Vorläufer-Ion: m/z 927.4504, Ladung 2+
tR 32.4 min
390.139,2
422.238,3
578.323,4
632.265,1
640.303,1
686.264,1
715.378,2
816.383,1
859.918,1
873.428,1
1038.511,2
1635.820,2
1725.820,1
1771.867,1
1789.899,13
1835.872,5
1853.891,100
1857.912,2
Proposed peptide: M(+15.99)AGNELAIHWHGVFQK
How sure: probable
Modifications: oxidation on M1; Calculated monoisotopic mass: 1852.9043 Da; Precursor mass error: -9.7 ppm; Intensity explained: 81%; Bonds covered: 7 of 15; From protein: Laccase BP76 (A0A0S3AND7); Order taken from the database: M1-A2, G3-N4, E5-L6, A7-I8, H9-W10, G12-V13, F14-K16
Peak labels: precursor = 1853.89, y5 = 578.32, y3 = 422.24, y6 = 715.38, y14 = 1635.82, y8 = 1038.51, b4 = 390.14, b6 = 632.27, b8 = 816.38

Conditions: Source species: Neocapritermes taracua. Sample conditions: material: purified blue laccase BP76 protein; extract: LysC and trypsin digest. Digestion of the proteins employed trypsin. Instrument = timsTOF SCP.